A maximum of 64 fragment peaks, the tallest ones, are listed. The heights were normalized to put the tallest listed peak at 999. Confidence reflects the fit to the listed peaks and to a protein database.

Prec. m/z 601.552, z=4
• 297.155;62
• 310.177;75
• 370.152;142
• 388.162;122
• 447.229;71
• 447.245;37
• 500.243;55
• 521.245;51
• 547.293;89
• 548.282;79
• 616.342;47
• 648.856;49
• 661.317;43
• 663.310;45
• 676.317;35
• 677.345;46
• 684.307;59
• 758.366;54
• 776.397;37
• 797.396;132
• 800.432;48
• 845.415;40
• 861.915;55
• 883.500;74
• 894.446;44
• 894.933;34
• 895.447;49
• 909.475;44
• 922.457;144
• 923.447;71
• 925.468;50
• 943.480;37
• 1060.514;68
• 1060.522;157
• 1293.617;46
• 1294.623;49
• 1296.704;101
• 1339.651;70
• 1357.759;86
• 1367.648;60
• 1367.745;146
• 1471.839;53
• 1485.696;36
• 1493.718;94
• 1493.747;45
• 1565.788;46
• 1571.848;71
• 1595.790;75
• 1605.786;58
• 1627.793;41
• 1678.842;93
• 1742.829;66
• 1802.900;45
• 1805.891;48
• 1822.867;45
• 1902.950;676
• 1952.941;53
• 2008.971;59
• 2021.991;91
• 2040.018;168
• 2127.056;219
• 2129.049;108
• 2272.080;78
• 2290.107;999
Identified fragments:
* 310.177 = y2
* 447.229 = y3
* 548.282 = y4
* 663.310 = y5
* 776.397 = y6
* 1060.522 = y8
* 1294.623 = y10
* 1493.718 = y12
* 1805.891 = y15
* 1902.950 = y16
* 2040.018 = y17
* 2127.056 = y18
* 2290.107 = y19
* 797.396 = b7
* 1627.793 = b14
* 894.446 = y15-H2O++
* 894.933 = y15-NH3++
* 2021.991 = y17-H2O
* 2272.080 = y19-H2O
* 297.155 = int(PQA)
* 370.152 = int(YSH-H2O)
* 388.162 = int(YSH)
Leading candidate: IYSHPQALAQSFHFLDTHYK
Match confidence: 99%
Competing matches: n/a
Mods: none | Calculated mass: 2402.1808 Da | Bonds covered: 14 of 19 | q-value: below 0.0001

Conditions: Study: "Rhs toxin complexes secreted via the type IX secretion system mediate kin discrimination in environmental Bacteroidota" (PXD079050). The sample was sourced from Chryseobacterium nematophagum. Conditions of this sample: material: culture supernatant (secreted proteins); genotype: wild type; time: overnight culture; extract: TCA precipitation. Proteolysis was carried out with trypsin. Acquired on timsTOF HT.